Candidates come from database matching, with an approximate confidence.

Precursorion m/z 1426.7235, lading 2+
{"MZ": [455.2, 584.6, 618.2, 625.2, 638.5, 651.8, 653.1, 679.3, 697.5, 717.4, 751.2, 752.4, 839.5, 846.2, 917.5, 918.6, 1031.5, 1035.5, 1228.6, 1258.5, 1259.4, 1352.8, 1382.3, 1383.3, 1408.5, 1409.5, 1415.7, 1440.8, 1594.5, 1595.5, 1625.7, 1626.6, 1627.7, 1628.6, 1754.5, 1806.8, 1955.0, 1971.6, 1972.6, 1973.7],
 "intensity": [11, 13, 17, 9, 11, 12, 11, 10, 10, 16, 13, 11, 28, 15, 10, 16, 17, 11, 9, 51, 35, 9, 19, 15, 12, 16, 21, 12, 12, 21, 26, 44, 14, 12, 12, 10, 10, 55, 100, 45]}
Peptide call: ELGANVIAIGC[Carbamidomethyl]EPNGVNINAEVGATDVR
Certainty: probable
Calculated monoisotopic mass: 2851.4134 Da; Mass error: +6.7 ppm; Intensity explained: 36%; Bond coverage: 9 of 27; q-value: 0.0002; Precursor neutral mass: 2851.432 Da
Annotated peaks:
618.2 y6
717.4 y7
846.2 y8
917.5 y9
1031.5 y10
1258.5 y12
1625.7 y16
1971.6 y19
697.5 b7
1594.5 b16
679.3 b7-H2O
751.2 b8-NH3
1259.4 y12 iso1

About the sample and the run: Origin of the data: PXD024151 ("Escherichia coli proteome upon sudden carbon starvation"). Sample species: Escherichia coli. Recorded for this sample: material: cells. Proteolytic enzyme: trypsin. Setup: LTQ Orbitrap Elite, CID. MS2 resolution: low (0.5 m/z tolerance).